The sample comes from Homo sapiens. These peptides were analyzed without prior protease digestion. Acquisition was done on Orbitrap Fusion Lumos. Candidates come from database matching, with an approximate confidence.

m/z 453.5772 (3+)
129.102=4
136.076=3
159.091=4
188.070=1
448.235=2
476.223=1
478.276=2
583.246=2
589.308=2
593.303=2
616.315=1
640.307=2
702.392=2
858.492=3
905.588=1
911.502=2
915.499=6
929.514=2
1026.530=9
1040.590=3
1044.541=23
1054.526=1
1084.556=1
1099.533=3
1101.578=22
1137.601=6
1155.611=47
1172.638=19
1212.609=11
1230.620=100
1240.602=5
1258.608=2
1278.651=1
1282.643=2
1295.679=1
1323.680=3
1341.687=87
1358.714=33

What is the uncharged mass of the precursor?
It comes to 1357.710 Da, via (m/z − 1.00728) × 3.

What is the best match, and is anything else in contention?
KENERLLRDW (very high)

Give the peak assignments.
Imm-W (159.091) | y3 (476.223) | y4 (589.308) | b5-NH3 (640.307) | y5 (702.392) | y6 (858.492) | y8-NH3 (1084.556) | y8 (1101.578) | b9-NH3 (1137.601) | y9-H2O (1212.609) | y9 (1230.620) | parent (1358.714)

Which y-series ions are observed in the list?
y3, y4, y5, y6, y8 and y9.

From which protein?
DNA repair protein XRCC4 (XRCC4, Q13426), residues 146 to 155.

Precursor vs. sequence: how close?
The expected m/z is 453.5774, making the error -0.4 ppm.

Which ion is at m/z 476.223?
m/z 476.223 = y3; the last 3 residues (RDW), charge 1+.